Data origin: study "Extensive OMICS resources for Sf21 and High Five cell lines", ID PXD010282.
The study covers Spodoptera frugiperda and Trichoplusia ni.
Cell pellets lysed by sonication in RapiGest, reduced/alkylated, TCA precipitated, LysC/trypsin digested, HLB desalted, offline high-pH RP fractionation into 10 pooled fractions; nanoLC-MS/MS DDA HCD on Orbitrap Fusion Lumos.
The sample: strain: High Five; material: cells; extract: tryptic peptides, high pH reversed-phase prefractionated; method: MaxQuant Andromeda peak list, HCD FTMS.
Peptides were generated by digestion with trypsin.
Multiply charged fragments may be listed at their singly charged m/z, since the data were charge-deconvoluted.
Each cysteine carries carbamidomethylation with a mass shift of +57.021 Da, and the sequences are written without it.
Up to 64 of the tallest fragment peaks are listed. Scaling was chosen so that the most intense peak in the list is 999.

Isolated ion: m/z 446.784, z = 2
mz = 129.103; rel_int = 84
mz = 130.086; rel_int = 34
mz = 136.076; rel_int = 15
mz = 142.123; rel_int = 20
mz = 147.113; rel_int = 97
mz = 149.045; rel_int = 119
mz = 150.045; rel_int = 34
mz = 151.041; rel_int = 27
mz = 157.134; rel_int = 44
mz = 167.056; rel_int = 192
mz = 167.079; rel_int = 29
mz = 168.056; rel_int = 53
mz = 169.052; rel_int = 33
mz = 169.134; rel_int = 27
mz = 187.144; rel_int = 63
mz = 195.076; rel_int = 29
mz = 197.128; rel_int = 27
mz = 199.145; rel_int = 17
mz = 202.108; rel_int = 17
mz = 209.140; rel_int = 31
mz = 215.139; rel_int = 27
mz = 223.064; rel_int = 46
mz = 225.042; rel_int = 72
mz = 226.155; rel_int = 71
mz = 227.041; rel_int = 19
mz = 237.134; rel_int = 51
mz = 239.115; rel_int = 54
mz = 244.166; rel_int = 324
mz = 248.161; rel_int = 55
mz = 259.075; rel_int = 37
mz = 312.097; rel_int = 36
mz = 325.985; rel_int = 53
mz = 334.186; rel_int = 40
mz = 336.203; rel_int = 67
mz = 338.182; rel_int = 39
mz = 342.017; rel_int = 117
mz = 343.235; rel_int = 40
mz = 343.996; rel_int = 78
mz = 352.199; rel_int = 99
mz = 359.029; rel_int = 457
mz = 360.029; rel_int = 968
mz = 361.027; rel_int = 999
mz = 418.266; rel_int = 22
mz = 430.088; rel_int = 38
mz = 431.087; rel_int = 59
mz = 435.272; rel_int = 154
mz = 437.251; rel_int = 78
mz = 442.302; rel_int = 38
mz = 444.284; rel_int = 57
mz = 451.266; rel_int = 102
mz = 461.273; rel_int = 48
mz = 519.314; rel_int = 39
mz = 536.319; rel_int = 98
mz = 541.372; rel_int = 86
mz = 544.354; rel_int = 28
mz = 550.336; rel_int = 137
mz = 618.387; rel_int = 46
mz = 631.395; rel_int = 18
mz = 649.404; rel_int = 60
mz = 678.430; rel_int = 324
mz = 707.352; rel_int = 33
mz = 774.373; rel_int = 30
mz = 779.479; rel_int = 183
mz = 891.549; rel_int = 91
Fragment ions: 129.103 (y1-18), 130.086 (y1-17), 147.113 (y1), 187.144 (a2), 197.128 (b2-18), 215.139 (b2), 226.155 (y2-18), 244.166 (y2), 334.186 (b3-18), 336.203 (internal HVV), 338.182 (internal THV), 343.235 (y3), 352.199 (b3), 435.272 (internal HVVV), 437.251 (internal THVV), 442.302 (y4), 451.266 (b4), 541.372 (y5), 550.336 (b5), 631.395 (b6-18), 649.404 (b6), 678.430 (y6), 779.479 (y7)
Suggested sequence: ITHVVVPK (99%)
Modified residues: none; Elemental formula: C42H73N11O10; Monoisotopic mass: 891.5542 Da; Bonds covered: 7 of 7; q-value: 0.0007; Taxon: Trichoplusia ni; Stretches of unproven order: none